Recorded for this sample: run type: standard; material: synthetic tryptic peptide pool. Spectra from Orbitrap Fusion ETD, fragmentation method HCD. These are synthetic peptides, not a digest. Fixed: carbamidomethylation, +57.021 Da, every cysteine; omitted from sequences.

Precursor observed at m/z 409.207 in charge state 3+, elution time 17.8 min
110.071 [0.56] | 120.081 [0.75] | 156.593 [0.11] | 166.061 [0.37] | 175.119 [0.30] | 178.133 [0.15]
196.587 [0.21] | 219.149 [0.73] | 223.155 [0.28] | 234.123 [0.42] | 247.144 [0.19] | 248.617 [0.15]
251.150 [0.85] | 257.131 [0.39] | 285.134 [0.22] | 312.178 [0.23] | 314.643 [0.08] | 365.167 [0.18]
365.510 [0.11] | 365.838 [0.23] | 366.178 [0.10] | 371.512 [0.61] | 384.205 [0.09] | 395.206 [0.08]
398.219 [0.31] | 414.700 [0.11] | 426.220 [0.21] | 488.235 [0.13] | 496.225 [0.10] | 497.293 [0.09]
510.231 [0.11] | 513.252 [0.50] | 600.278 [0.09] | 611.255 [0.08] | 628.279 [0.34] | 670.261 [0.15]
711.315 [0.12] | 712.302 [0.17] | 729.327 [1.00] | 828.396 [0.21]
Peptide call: LHFVTDSNHR [0.99]
Elemental formula: C53H80N18O16
Share of listed intensity explained: 81%
Observed mass: 1224.599 Da
Order not fixed by the main ion series: none
Labelled peaks:
110.071  H immonium
120.081  F immonium
156.593  y_2^2
175.119  y_1
219.149  int FV-28
223.155  a_2
247.144  int FV
248.617  y_4-17^2
251.150  b_2
257.131  y_4^2
285.134  int HF
312.178  y_2
314.643  y_5^2
365.167  y_6^2
371.512  y_9^3
384.205  int HFV
398.219  b_3
414.700  y_7^2
426.220  y_3
488.235  y_8^2
496.225  y_4-17
513.252  y_4
611.255  y_5-17
628.279  y_5
711.315  y_6-18
712.302  y_6-17
729.327  y_6
828.396  y_7